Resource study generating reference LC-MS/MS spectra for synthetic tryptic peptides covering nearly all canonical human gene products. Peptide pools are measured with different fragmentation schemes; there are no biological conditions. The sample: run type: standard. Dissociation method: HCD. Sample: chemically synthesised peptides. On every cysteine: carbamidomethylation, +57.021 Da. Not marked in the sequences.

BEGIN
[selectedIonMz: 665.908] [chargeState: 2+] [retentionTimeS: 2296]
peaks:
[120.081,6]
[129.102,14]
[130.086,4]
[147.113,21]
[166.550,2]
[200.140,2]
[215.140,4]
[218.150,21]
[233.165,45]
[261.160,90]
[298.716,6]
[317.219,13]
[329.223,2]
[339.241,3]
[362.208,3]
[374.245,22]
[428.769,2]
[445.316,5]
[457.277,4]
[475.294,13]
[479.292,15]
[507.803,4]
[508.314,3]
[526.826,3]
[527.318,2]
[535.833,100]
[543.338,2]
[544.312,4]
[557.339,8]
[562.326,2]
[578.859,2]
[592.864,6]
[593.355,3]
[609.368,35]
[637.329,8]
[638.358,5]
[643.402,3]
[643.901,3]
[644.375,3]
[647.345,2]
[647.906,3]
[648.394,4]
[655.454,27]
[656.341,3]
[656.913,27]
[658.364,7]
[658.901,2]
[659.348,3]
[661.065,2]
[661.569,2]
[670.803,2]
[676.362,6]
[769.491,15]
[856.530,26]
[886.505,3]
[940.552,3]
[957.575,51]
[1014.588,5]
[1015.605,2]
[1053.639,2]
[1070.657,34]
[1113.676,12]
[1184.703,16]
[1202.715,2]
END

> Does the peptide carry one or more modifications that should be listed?
Modifications to report: none.

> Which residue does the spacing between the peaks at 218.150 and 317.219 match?
Difference 99.069, in line with valine (V) (residue mass 99.068).

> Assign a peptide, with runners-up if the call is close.
LFITSNPLKVAK [confident, 99%]

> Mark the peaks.
147.113 y1
218.150 y2
317.219 y3
445.316 y4
655.454 y6
769.491 y7
856.530 y8
428.769 y8²⁺
957.575 y9
479.292 y9²⁺
1070.657 y10
535.833 y10²⁺
609.368 y11²⁺
261.160 b2
374.245 b3
475.294 b4
562.326 b5
676.362 b6
886.505 b8
1014.588 b9
507.803 b9²⁺
1113.676 b10
557.339 b10²⁺
1184.703 b11
592.864 b11²⁺
129.102 y1-H2O
130.086 y1-NH3
200.140 y2-H2O
940.552 y9-NH3
1053.639 y10-NH3
526.826 y10-H2O²⁺
527.318 y10-NH3²⁺
457.277 b4-H2O
544.312 b5-H2O
658.364 b6-H2O
659.348 b6-NH3
233.165 a2
656.913 precursor-H2O²⁺
215.140 int(IT)
339.241 int(PLK)
362.208 int(FIT)
120.081 imm F

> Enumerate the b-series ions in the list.
b2, b3, b4, b5, b6, b8, b9, b10 and b11.